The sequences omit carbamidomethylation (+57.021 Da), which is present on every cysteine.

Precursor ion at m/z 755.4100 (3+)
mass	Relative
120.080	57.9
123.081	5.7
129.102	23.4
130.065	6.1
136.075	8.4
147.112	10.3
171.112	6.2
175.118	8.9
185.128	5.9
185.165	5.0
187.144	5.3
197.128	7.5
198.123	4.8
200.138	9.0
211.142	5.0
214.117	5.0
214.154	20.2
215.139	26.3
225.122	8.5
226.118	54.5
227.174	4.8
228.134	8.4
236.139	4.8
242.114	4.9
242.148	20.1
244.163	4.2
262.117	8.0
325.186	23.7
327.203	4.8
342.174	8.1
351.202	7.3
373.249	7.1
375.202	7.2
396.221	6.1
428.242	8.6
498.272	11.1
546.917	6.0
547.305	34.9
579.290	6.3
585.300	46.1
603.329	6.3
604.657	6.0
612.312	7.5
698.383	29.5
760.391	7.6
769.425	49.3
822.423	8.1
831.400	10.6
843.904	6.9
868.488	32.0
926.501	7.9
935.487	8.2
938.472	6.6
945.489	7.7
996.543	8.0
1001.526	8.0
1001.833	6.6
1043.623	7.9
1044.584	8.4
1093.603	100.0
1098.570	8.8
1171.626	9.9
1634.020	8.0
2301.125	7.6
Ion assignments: 147.112 y1 +K | 351.202 y3 +GF | 498.272 y4 +F | 585.300 y5 +S | 698.383 y6 +L | 769.425 y7 +A | 868.488 y8 +V | 996.543 y9 +Q | 1093.603 y10 +P | 547.305 y10^2+ | 242.148 b2 +QI | 831.400 b7 | 1171.626 b10 +LNL | 129.102 y1-18 | 225.122 b2-17 | 214.154 a2 | 171.112 int. VA | 185.128 int. AL | 198.123 int. PQ-28 | 200.138 int. LN-28 | 211.142 int. LP | 214.117 int. NV | 226.118 int. PQ | 228.134 int. LN | 262.117 int. FN | 325.186 int. NLP | 375.202 int. IFN | 396.221 int. PQVA | 120.080 imm(F)
Rank 1: QIFNVNN[Deamidated]LNLPQVALSFGFK, outside chance / QIFNVN[Deamidated]NLNLPQVALSFGFK, outside chance / QIFN[Deamidated]VNNLNLPQVALSFGFK, outside chance / QIFNVNNLNLPQVALSFGFK as its M+1 isotope, outside chance

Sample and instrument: The analysed material came from Homo sapiens. The sample: run type: fraction series; strain: HEK293; material: cells; dose: 1 mg peptide; fraction: 06. Protease used: trypsin. Frag. method: HCD.